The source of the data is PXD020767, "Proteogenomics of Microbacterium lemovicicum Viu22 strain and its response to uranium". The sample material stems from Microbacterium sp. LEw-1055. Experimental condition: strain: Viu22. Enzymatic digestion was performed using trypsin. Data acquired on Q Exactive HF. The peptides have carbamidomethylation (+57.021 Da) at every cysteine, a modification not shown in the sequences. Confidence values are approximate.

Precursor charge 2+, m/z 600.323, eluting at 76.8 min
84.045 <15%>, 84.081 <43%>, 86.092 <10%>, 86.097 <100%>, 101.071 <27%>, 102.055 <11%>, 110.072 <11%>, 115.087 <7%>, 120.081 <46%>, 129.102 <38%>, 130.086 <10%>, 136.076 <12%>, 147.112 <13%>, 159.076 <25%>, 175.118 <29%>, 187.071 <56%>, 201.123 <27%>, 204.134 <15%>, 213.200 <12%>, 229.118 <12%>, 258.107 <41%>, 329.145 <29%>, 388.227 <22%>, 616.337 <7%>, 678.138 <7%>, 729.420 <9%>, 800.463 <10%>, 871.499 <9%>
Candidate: DAAAAALLDAAAR
How sure: 99%
Formula: C50H86N16O18; Theoretical neutral mass: 1198.6306 Da; Cleavages seen: 8 of 12; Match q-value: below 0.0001; Observed mass: 1198.631 Da
Peaks accounted for: 86.097 L/I immonium, 159.076 a2, 175.118 y1, 187.071 b2, 201.123 int LD-CO, 229.118 int LD, 258.107 b3, 329.145 b4, 388.227 y4, 616.337 y6, 729.420 y7, 800.463 y8, 871.499 y9